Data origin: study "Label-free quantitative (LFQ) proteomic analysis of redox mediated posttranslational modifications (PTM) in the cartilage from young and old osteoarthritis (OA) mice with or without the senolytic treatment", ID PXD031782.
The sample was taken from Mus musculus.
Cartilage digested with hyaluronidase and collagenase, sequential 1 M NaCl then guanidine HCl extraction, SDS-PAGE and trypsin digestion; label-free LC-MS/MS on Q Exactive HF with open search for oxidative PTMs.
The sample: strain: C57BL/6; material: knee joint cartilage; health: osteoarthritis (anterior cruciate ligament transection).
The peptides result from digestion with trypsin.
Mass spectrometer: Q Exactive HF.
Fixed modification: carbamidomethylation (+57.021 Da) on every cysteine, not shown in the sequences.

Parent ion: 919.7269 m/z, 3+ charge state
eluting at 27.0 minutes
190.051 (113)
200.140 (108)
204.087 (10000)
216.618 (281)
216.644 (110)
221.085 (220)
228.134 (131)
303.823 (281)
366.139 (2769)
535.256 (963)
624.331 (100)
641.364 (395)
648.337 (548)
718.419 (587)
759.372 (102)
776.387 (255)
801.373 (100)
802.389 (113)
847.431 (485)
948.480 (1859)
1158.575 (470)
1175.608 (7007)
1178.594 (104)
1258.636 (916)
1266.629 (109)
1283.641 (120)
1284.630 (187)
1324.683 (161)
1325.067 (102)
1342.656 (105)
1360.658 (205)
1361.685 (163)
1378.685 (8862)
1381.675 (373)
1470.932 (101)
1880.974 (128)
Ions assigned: 535.256 y_4, 648.337 y_5, 776.387 y_6, 847.431 y_7, 948.480 y_8, 228.134 b_2, 641.364 b_6, 759.372 y_6-NH3, 624.331 b_6-NH3, 200.140 a_2, 204.087 ox HexNAc, 366.139 ox HexHexNAc, 1175.608 Y0, 1378.685 Y1
Likeliest peptide: N[Glycan:HexNAc3Hex6]ITAQICIDK
How sure: probable, 90%
Formula: C109H185N17O62S
Mass error: +0.8 ppm
Matched intensity: 87%
Bonds covered: 5 of 9
Protein: Collagen alpha-1(VI) chain (Col6a1, Q04857)
Organism: Mus musculus
Order taken from the database: N1-I2, C7-K10